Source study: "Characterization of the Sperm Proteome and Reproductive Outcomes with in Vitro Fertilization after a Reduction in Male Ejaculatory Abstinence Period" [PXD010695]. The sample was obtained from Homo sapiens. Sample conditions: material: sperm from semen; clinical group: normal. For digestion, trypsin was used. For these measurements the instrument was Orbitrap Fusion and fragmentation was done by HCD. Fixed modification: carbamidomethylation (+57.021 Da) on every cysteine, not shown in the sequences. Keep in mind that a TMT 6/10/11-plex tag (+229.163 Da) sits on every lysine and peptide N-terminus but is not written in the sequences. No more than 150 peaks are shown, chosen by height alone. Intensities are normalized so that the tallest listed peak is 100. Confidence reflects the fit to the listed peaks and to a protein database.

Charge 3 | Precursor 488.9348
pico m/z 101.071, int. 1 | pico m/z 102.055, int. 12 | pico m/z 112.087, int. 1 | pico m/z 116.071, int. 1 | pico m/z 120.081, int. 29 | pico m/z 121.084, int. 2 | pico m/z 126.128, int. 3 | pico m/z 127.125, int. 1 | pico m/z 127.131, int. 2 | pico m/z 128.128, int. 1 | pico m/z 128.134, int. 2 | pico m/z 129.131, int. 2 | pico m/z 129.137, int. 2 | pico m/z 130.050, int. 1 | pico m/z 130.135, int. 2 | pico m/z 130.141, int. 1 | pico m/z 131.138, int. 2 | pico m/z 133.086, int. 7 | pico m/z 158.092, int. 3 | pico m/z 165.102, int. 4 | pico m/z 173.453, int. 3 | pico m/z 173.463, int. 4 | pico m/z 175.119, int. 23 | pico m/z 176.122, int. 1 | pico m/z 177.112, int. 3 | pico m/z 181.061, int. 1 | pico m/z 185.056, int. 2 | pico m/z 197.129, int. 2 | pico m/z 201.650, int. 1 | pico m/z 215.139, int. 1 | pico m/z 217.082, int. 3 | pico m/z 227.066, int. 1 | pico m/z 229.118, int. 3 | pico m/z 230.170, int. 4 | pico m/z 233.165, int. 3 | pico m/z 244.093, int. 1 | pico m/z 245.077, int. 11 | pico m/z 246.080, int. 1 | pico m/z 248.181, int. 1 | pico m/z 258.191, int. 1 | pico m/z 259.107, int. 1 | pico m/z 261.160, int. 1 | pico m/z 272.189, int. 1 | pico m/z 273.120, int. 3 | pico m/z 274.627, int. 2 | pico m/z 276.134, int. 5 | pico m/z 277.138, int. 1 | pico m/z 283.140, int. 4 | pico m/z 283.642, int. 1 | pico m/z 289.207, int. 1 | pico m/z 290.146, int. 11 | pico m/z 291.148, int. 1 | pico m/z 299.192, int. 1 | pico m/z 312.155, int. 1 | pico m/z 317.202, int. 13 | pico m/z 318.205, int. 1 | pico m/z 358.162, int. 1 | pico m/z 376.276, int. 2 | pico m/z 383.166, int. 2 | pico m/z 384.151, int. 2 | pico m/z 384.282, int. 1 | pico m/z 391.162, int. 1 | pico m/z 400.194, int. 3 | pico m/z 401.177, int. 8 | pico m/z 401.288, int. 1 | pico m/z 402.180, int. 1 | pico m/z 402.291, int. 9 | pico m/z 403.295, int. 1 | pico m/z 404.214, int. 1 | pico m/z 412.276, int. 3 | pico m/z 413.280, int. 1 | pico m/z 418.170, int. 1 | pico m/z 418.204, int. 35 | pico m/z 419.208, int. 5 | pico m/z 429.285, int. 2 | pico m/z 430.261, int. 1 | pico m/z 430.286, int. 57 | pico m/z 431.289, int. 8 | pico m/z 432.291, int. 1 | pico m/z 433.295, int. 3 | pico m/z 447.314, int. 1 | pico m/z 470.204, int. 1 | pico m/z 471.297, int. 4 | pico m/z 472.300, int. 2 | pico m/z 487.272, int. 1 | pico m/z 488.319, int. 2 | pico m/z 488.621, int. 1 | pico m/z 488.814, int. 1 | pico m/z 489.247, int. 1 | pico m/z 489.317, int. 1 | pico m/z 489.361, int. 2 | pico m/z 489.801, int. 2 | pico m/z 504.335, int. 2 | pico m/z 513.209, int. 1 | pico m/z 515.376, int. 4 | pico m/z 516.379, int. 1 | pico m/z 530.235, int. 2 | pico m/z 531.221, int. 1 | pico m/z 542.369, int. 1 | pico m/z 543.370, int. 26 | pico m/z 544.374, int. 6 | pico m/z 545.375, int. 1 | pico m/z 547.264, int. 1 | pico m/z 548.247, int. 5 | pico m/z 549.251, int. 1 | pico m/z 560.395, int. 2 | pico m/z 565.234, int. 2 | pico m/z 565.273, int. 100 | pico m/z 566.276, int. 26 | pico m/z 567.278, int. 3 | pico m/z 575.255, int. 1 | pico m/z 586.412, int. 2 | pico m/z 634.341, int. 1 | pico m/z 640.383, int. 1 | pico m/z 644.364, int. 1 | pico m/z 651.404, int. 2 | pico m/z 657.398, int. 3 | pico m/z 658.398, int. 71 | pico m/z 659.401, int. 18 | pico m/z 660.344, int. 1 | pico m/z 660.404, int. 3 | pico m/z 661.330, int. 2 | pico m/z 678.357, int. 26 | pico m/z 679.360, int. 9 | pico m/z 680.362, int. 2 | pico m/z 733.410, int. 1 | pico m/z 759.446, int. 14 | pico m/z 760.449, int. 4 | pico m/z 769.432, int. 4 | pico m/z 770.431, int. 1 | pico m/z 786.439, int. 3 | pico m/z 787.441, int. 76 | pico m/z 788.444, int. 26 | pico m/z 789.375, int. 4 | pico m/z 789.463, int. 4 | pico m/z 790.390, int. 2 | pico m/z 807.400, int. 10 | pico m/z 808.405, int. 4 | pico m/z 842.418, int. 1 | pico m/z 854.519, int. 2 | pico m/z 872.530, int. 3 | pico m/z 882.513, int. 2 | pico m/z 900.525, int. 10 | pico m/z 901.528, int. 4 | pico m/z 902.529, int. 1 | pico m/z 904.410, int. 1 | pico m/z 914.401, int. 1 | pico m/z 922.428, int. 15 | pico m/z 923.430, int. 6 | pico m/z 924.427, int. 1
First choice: SIIDELFQDR
Assignment confidence: 0.99
PTMs: only the fixed ones; Formula: C62[13C]4H106N15[15N]O21; Theoretical neutral mass: 1463.7823 Da; Mass error: +0.2 ppm; Intensity explained: 88%; Bond coverage: 9 of 9; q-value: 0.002; Protein match: Clusterin (CLU, P10909); Protein positions: 185-194; Observed mass: 1463.783 Da; Cleavage: one end was not made by the enzyme; Stretches of unproven order: none
Fragment annotation:
imm. Q	101.071
imm. E	102.055
imm. R-NH3	112.087
imm. F	120.081
imm. F M+1	121.084
reporter	126.128
reporter	127.125
reporter	127.131
reporter	128.128
reporter	128.134
reporter	129.131
reporter	129.137
reporter	130.135
reporter	130.141
reporter	131.138
y1-NH3	158.092
y1	175.119
y1 M+1	176.122
internal DE-CO	217.082
internal DE-H2O	227.066
internal ID	229.118
cleaved tag	230.170
internal LF-CO	233.165
internal QD	244.093
internal DE	245.077
internal DE M+1	246.080
internal LF	261.160
y2-NH3	273.120
y4-NH3^2	274.627
internal FQ	276.134
internal FQ M+1	277.138
y4^2	283.140
y4^2 M+1	283.642
a1	289.207
y2	290.146
y2 M+1	291.148
b1	317.202
b1 M+1	318.205
internal IDE	358.162
internal FQD	391.162
y3-H2O	400.194
y3-NH3	401.177
y3-NH3 M+1	402.180
a2	402.291
a2 M+1	403.295
b2-H2O	412.276
b2-H2O M+1	413.280
y3	418.204
y3 M+1	419.208
b2	430.286
b2 M+1	431.289
b2 M+2	432.291
a3	515.376
a3 M+1	516.379
b3	543.370
b3 M+1	544.374
b3 M+2	545.375
y4-H2O	547.264
y4-NH3	548.247
y4-NH3 M+1	549.251
y4	565.273
y4 M+1	566.276
y4 M+2	567.278
b4-H2O	640.383
b4	658.398
b4 M+1	659.401
y5-H2O	660.344
b4 M+2	660.404
y5-NH3	661.330
y5	678.357
y5 M+1	679.360
y5 M+2	680.362
a5	759.446
a5 M+1	760.449
b5-H2O	769.432
b5-H2O M+1	770.431
b5	787.441
b5 M+1	788.444
y6	807.400
y6 M+1	808.405
a6	872.530
b6-H2O	882.513
b6	900.525
b6 M+1	901.528
b6 M+2	902.529
y7-H2O	904.410
y7	922.428
y7 M+1	923.430
y7 M+2	924.427